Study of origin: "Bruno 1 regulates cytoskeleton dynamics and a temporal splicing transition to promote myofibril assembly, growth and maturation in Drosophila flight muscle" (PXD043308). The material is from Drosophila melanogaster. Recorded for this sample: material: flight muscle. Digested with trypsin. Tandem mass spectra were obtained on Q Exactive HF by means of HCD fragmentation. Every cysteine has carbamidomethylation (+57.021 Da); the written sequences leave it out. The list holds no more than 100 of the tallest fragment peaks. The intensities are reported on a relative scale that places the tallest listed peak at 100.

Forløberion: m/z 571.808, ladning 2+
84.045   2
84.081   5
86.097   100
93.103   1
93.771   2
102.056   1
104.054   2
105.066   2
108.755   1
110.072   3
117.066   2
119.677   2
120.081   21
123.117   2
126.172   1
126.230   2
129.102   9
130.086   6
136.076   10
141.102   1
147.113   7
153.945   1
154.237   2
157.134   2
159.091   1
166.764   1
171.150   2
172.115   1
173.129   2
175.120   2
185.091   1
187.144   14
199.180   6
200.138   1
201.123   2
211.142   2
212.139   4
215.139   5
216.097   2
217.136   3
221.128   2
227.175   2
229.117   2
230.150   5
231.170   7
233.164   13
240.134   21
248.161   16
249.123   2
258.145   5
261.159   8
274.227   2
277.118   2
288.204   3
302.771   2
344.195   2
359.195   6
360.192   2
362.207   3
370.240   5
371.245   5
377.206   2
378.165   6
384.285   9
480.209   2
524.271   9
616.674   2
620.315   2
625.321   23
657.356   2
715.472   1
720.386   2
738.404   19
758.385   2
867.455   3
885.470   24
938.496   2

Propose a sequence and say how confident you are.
{"GSIFLTFETK": "99%"}

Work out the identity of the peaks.
86.097 = imm. L/I; 885.470 = y7; 625.321 = y5; 120.081 = imm. F; 240.134 = b3-18; 738.404 = y6; 248.161 = y2; 187.144 = internal-LT-28; 233.164 = internal-IF-28; 524.271 = y4; 129.102 = y1-18; 261.159 = internal-IF; 147.113 = y1; 378.165 = internal-TFE; 130.086 = y1-17; 359.195 = y3-18; 230.150 = a3; 84.081 = imm. K-17; 215.139 = internal-LT; 258.145 = b3; 362.207 = internal-FLT; 867.455 = y7-18; 249.123 = internal-TF; 377.206 = y3; 173.129 = internal-SI-28; 221.128 = internal-TF-28; 344.195 = internal-FLT-18; 117.066 = a2; 84.045 = imm. E-18; 720.386 = y6-18; 201.123 = internal-SI; 277.118 = internal-FE; 102.056 = imm. E

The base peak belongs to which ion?
The peak at m/z 86.097 is assigned to imm. L/I, which represents the immonium ion of leucine or isoleucine.

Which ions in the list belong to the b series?
b3.